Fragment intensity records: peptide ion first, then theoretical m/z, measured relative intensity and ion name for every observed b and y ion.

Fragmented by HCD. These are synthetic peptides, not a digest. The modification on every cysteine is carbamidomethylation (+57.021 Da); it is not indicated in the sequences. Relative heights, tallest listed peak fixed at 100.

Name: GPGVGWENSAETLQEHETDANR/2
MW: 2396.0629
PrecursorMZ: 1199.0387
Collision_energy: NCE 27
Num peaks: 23
175.119 35 y1
360.199 100 y3
475.226 23 y4
576.274 57 y5
683.315 30 b7
705.316 43 y6
842.375 78 y7
971.418 59 y8
1015.446 24 y17^2+
1043.957 86 y18^2+
1084.469 41 b11
1093.491 32 y19^2+
1099.476 74 y9
1122.002 61 y20^2+
1212.560 49 y10
1298.601 24 b13
1313.608 59 y11
1426.660 16 b14
1442.651 32 y12
1513.688 28 y13
1692.761 18 b16
1714.763 31 y15
1821.804 22 b17

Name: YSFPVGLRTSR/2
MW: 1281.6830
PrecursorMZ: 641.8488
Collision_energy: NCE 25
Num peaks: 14
175.119 48 y1
251.103 25 b2
262.151 8 y2
345.206 5 y6^2+
363.199 15 y3
443.267 100 y8^2+
495.224 10 b4
516.801 83 y9^2+
560.317 20 y10^2+
689.405 10 y6
788.474 8 y7
885.526 43 y8
920.499 12 b8
1108.579 38 b10

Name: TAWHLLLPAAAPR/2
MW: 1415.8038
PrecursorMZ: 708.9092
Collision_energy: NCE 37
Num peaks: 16
173.092 2 b2
175.119 12 y1
272.172 12 y2
343.209 5 y3
359.171 3 b3
485.283 3 y5
496.230 30 b4
529.827 10 y10^2+
582.336 82 y6
609.314 24 b5
695.420 47 y7
722.398 10 b6
808.504 100 y8
835.482 2 b7
921.588 87 y9
1058.647 28 y10

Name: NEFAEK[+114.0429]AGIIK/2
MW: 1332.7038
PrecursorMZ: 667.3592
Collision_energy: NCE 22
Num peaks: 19
147.113 33 y1
244.093 77 b2
260.197 35 y2
373.281 8 y3
391.161 53 b3
430.302 24 y4
462.198 15 b4
501.340 26 y5
545.816 87 y9^2+
591.241 16 b5
610.338 46 y10^2+
743.477 38 y6
833.379 14 b6
872.520 46 y7
904.416 15 b7
943.557 100 y8
1074.521 25 b9
1090.625 99 y9
1187.605 28 b10

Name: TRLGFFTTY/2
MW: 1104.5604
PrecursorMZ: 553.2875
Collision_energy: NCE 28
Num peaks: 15
182.081 100 y1
258.156 8 b2
283.129 95 y2
361.703 4 b6^2+
371.240 2 b3
384.177 8 y3
412.227 7 b7^2+
428.262 5 b4
462.751 3 b8^2+
531.245 2 y4
575.330 31 b5
722.398 64 b6
823.446 82 b7
848.419 1 y7
924.494 64 b8

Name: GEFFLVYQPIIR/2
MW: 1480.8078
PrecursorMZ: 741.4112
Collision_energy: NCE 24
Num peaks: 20
175.119 4 y1
187.071 6 b2
288.203 2 y2
334.140 30 b3
481.208 17 b4
498.340 38 y4
501.311 2 y8^2+
574.845 4 y9^2+
594.292 27 b5
626.398 30 y5
648.379 6 y10^2+
693.361 23 b6
789.462 100 y6
856.424 6 b7
888.530 73 y7
984.483 5 b8
1001.614 40 y8
1148.683 12 y9
1194.619 1 b10
1295.751 2 y10

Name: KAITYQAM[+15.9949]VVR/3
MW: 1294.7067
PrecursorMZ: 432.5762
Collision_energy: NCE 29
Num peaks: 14
175.119 39 y1
200.139 4 b2
274.187 38 y2
296.168 13 y5^2+
313.223 22 b3
353.200 11 b6^2+
373.256 100 y3
414.271 66 b4
520.291 73 y4
577.334 78 b5
591.328 99 y5
705.393 26 b6
719.387 20 y6
776.430 16 b7

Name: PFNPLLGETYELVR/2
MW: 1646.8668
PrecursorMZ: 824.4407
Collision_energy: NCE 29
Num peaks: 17
175.119 14 y1
245.128 43 b2
359.171 83 b3
387.271 4 y3
456.224 9 b4
569.308 13 b5
645.359 19 y11^2+
682.392 9 b6
702.380 6 y12^2+
780.425 8 y6
909.468 11 y7
966.489 97 y8
1079.573 38 y9
1192.657 14 y10
1289.710 100 y11
1403.753 35 y12
1550.821 6 y13

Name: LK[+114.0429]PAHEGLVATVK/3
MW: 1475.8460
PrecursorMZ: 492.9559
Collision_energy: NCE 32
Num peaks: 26
147.113 36 y1
246.181 11 y2
331.193 9 b5^2+
347.229 8 y3
356.229 14 b2
395.714 8 b6^2+
418.266 11 y4
424.225 9 b7^2+
477.274 48 y9^2+
480.767 11 b8^2+
512.793 14 y10^2+
517.334 12 y5
524.319 6 b4
530.301 8 b9^2+
561.319 100 y11^2+
565.819 9 b10^2+
616.343 4 b11^2+
630.419 4 y6
661.378 4 b5
682.388 25 y12^2+
687.440 29 y7
816.483 30 y8
847.442 3 b7
953.541 11 y9
960.526 5 b8
1121.631 4 y11

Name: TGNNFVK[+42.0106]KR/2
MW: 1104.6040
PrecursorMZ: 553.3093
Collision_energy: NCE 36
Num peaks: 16
159.076 32 b2
175.119 42 y1
273.119 15 b3
303.214 25 y2
360.232 8 y5^2+
387.162 9 b4
417.253 17 y6^2+
466.253 5 b8^2+
473.319 64 y3
502.785 28 y8^2+
534.231 2 b5
572.388 100 y4
719.456 78 y5
833.499 48 y6
947.542 16 y7
1004.564 7 y8